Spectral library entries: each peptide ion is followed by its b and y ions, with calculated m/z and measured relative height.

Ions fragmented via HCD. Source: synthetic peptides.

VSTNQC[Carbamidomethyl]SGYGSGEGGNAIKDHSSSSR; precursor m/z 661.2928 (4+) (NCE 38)
175.119 282 y1
187.108 204 b2
262.151 108 y2
349.183 152 y3
436.215 267 y4
452.218 114 y8++
482.231 123 y14+++
508.760 172 y9++
523.247 420 y5
530.249 218 y16+++
530.257 218 b5
544.278 255 y10++
629.810 293 y12++
658.321 999 y13++
660.306 835 y6
707.308 147 b21+++
751.353 614 y15++
775.333 594 y7
794.869 418 y16++
823.380 736 y17++
903.428 700 y8
933.422 157 y19++
1016.512 176 y9

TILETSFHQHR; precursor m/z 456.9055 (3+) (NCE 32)
175.119 498 y1
215.139 999 b2
289.151 253 y4++
312.178 295 y2
328.223 23 b3
362.686 163 y5++
406.202 275 y6++
440.236 512 y3
456.725 856 y7++
521.247 448 y8++
577.295 690 y4
577.789 927 y9++
634.331 36 y10++
724.364 313 y5
811.396 413 y6
912.443 618 y7
1041.486 147 y8

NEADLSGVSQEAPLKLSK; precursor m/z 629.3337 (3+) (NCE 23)
147.113 78 y1
234.145 32 y2
244.093 420 b2
315.130 114 b3
347.229 22 y3
378.753 17 y7++
430.157 71 b4
507.303 19 y9++
550.819 60 y10++
672.380 430 y13++
685.461 63 y6
728.922 175 y14++
756.498 31 y7
786.436 403 y15++
821.954 999 y16++
885.540 33 y8
1100.631 35 y10